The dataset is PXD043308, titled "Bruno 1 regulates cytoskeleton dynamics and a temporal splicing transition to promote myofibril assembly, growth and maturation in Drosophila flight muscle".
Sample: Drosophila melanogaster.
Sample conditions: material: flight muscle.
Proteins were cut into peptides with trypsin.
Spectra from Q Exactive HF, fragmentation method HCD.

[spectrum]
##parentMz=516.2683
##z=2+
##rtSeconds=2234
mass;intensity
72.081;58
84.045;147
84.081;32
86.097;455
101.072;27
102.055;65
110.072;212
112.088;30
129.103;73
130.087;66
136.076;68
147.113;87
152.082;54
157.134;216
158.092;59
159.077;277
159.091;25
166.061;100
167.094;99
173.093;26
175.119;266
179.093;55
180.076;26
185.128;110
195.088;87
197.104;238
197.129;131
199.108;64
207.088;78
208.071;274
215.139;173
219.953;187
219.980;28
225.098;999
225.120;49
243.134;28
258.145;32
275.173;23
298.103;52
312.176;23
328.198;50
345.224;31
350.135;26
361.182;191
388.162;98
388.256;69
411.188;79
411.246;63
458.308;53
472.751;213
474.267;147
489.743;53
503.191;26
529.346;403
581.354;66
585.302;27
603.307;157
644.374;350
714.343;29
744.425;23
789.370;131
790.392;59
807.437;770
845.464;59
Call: SHYDALGIR (high)
Mass error: +2.4 ppm | Intensity explained: 57% | Observed mass: 1030.522 Da | Order not fixed by the main ion series: G7-I8
Interpreted peaks: 86.10 immonium L/I, 110.07 immonium H, 112.09 immonium R-NH3, 136.08 immonium Y, 157.13 internal AL-CO, 158.09 y1-NH3, 175.12 y1, 185.13 internal AL, 197.10 a2, 207.09 b2-H2O, 225.10 b2, 328.20 y3-NH3, 345.22 y3, 350.14 internal YDA, 388.16 b3, 458.31 y4, 472.75 y8++, 503.19 b4, 529.35 y5, 644.37 y6, 807.44 y7